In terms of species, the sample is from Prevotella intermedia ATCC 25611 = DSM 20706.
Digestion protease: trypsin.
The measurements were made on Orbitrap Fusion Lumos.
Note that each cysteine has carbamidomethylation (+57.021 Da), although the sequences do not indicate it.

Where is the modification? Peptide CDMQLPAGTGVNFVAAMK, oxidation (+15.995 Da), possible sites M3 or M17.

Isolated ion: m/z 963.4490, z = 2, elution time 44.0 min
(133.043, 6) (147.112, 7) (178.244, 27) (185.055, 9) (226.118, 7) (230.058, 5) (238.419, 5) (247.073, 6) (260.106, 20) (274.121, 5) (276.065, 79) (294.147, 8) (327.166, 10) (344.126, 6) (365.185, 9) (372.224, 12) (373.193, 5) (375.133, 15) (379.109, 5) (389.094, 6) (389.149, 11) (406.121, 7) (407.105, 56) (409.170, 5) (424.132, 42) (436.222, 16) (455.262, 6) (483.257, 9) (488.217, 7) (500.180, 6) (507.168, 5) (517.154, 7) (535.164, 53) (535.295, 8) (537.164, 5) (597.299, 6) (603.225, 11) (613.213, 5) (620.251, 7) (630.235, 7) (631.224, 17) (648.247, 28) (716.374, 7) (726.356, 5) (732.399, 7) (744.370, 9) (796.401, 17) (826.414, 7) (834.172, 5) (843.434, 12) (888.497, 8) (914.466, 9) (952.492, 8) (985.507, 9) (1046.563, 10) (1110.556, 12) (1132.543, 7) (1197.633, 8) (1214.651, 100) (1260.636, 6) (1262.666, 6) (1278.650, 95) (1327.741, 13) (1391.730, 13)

The modification is placed on M17, which gives CDMQLPAGTGVNFVAAM[Oxidation]K. A fit to b3 at 407.105, b4 at 535.164 and y13 at 1278.650 is obtained with M17 and not with M3.

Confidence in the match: 0.99
Labelled peaks: 147.112 = y1, 294.147 = y2, 365.185 = y3, 436.222 = y4, 535.295 = y5, 796.401 = y7, 952.492 = y9, 1110.556 = y11, 1278.650 = y13, 1391.730 = y14, 276.065 = b2, 407.105 = b3, 535.164 = b4, 648.247 = b5, 372.224 = y4-CH4SO, 732.399 = y7-CH4SO, 888.497 = y9-CH4SO, 1046.563 = y11-CH4SO, 1214.651 = y13-CH4SO, 1260.636 = y13-H2O, 1327.741 = y14-CH4SO, 389.094 = b3-H2O, 517.154 = b4-H2O, 630.235 = b5-H2O, 631.224 = b5-NH3, 133.043 = a1, 379.109 = a3, 507.168 = a4, 620.251 = a5, 226.118 = PAG internal, 247.073 = DM internal, 260.106 = MQ internal, 327.166 = PAGT internal, 373.193 = MQL internal, 375.133 = DMQ internal, 483.257 = PAGTGV internal, 488.217 = DMQL internal